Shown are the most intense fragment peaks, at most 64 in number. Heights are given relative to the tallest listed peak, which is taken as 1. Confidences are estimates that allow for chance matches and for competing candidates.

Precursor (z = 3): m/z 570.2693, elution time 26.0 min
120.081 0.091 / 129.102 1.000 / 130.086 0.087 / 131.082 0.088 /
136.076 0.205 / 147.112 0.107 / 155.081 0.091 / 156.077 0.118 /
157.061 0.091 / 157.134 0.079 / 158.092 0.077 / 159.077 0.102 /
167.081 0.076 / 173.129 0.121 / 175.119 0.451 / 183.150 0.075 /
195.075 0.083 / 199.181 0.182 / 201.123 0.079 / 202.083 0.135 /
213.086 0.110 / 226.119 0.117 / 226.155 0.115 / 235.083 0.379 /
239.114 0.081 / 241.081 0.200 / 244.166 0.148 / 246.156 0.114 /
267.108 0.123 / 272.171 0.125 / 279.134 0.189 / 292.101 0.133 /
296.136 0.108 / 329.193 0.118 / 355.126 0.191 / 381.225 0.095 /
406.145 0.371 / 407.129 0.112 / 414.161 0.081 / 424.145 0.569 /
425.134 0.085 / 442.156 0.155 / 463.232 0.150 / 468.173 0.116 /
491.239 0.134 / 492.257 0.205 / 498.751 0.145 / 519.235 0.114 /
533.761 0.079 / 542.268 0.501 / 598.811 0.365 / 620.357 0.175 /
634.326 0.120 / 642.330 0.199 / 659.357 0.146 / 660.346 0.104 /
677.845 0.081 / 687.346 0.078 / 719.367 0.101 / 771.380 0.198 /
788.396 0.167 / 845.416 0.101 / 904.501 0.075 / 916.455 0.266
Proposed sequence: (-17.03)-QENSAISAHEAAGRER
Conf.: secure, 99%
Modified residues: cyclisation to pyroglutamate on the N-terminus
Formula: C68H109N25O27
Calculated monoisotopic mass: 1707.7925 Da
Error: -3.7 ppm
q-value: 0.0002
Measured neutral mass: 1707.786 Da
Annotated peaks: 424.145 b4-H2O, 542.268 y10 2+, 175.119 y1, 598.811 y11 2+, 241.081 b2, 642.330 y6-NH3, 771.380 y7-NH3, 355.126 b3, 788.396 y7, 442.156 b4, 463.232 y8 2+, 659.357 y6, 498.751 y9 2+, 634.326 y12 2+, 213.086 a2, 296.136 internal-SAH, 425.134 b4-NH3, 677.845 y13 2+, 414.161 a4, 533.761 y10-NH3 2+, 158.092 y1-NH3

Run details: Recorded for this sample: material: conidial surface peptides (trypsin shaving); medium: potato dextrose agar. Protease for the digest: trypsin. Spectra were acquired on Q Exactive HF.